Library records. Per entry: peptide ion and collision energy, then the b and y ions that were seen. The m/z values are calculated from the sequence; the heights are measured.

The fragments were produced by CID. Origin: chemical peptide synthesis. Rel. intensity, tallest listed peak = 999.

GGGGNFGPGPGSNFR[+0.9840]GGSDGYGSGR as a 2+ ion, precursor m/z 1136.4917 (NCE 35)
376.194: 90 "y(4)"
490.204: 30 "b(6)"
596.279: 619 "y(6)"
665.792: 60 "y(13)++"
701.300: 10 "b(9)"
711.306: 120 "y(7)"
781.343: 10 "b(18)++"
786.345: 20 "y(16)++"
798.338: 100 "y(8)"
855.359: 160 "y(9)"
863.382: 250 "y(18)++"
891.893: 200 "y(19)++"
912.381: 999 "y(10)"
942.406: 20 "b(12)"
965.427: 190 "y(20)++"
1020.925: 10 "b(23)++"
1022.449: 50 "y(21)++"
1050.960: 20 "y(22)++"
1056.449: 40 "b(13)"
1069.466: 150 "y(11)"
1079.470: 60 "y(23)++"
1107.981: 20 "y(24)++"
1203.518: 70 "b(14)"
1216.534: 130 "y(12)"
1330.577: 110 "y(13)"
1360.603: 90 "b(15)"
1417.609: 40 "y(14)"
1474.631: 50 "y(15)"
1561.678: 30 "b(18)"
1571.683: 210 "y(16)"
1628.705: 10 "y(17)"
1676.705: 160 "b(19)"
1725.758: 190 "y(18)"
1782.779: 110 "y(19)"
1896.790: 10 "b(21)"
1929.847: 20 "y(20)"

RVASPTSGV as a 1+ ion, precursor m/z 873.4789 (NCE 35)
256.177: 90 "b(2)"
262.140: 20 "y(3)"
327.214: 270 "b(3)"
363.187: 40 "y(4)"
414.246: 539 "b(4)"
460.240: 909 "y(5)"
511.299: 110 "b(5)"
547.272: 340 "y(6)"
612.346: 220 "b(6)"
618.309: 100 "y(7)"
699.378: 470 "b(7)"
717.378: 190 "y(8)"
756.400: 999 "b(8)"

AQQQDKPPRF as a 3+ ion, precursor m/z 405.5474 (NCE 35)
166.086: 100 "y(1)"
200.103: 150 "b(2)"
258.650: 80 "y(4)++"
322.187: 100 "y(2)"
328.162: 370 "b(3)"
350.175: 20 "b(6)++"
380.211: 30 "y(6)++"
398.701: 170 "b(7)++"
419.240: 30 "y(3)"
444.240: 60 "y(7)++"
508.270: 999 "y(8)++"
516.293: 160 "y(4)"
525.278: 50 "b(9)++"
571.247: 30 "b(5)"
572.299: 110 "y(9)++"
644.388: 20 "y(5)"
699.342: 10 "b(6)"